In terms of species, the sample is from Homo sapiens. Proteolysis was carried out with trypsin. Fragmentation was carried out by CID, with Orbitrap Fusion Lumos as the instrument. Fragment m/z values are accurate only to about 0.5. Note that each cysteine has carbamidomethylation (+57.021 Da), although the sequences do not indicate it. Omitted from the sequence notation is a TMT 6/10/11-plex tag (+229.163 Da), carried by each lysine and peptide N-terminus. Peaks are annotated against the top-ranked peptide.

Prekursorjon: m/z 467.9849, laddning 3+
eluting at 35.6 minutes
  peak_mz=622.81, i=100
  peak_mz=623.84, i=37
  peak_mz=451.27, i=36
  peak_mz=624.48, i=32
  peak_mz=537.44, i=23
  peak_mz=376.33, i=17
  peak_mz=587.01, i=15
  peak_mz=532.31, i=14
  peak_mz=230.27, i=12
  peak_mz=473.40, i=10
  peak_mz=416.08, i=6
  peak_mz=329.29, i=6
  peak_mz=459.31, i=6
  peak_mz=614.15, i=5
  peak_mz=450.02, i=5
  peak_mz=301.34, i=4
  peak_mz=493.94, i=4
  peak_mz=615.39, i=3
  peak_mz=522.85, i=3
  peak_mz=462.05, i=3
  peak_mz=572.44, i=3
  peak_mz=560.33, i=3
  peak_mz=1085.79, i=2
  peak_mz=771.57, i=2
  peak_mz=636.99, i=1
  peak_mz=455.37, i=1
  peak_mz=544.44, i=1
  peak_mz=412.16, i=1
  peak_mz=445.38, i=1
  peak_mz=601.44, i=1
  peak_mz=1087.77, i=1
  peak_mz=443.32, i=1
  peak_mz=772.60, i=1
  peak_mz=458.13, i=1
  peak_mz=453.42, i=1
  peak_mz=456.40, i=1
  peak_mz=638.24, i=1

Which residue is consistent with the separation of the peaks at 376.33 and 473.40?
Between the peaks lies a gap of 97.07, matching proline (P), for which the residue mass is 97.05.

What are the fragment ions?
y1 at 376.33, y2 at 473.40, y3++ at 416.08, y5++ at 493.94, y6++ at 537.44, b1 at 329.29, b4 at 572.44, a1 at 301.34, parent-H2O+++ at 462.05

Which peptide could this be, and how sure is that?
VSGVKPK (prob. 0.99)

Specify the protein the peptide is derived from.
Tyrosyl-DNA phosphodiesterase 1 (TDP1, Q9NUW8), residues 171 to 177.